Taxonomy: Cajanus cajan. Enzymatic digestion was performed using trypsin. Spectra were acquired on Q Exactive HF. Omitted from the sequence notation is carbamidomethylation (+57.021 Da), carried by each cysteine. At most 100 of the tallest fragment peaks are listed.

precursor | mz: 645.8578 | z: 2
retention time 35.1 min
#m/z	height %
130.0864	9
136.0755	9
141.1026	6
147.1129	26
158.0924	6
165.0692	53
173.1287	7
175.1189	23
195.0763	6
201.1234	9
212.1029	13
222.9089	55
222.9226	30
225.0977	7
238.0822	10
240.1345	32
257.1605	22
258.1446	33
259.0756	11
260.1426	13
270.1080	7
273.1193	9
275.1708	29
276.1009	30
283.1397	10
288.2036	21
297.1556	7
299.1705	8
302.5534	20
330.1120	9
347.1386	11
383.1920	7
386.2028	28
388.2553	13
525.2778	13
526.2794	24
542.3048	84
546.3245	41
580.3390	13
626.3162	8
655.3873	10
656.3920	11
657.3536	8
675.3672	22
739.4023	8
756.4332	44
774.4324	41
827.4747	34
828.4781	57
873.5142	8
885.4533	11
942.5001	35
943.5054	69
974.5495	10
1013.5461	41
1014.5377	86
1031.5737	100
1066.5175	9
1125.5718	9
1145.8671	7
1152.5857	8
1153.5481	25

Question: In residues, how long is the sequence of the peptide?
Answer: Length: 12 residues.

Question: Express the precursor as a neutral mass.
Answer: 1289.701 Da, from (m/z − 1.00728) × 2.

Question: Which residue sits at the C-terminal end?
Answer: K (lysine).

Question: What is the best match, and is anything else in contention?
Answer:
#1 MKGTVVEGTIQK: almost certain, 99%

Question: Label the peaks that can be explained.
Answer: 130.0864 y(1)-NH3 | 147.1129 y(1) | 257.1605 y(2)-H2O | 258.1446 y(2)-NH3 | 260.1426 b(2) | 275.1708 y(2) | 388.2553 y(3) | 546.3245 y(5) | 580.3390 y(11)²⁺ | 657.3536 y(6)-H2O | 675.3672 y(6) | 774.4324 y(7) | 885.4533 b(9)-H2O | 974.5495 y(9) | 1014.5377 y(10)-NH3 | 1031.5737 y(10)
Looks chimeric with: M[Oxidation]QADATLPAAQR/2 at m/z 644.82, with 175.1189 y(1) | 276.1009 b(2) | 347.1386 b(3) | 542.3048 y(5) | 655.3873 y(6) | 756.4332 y(7) | 827.4747 y(8) | 942.5001 y(9)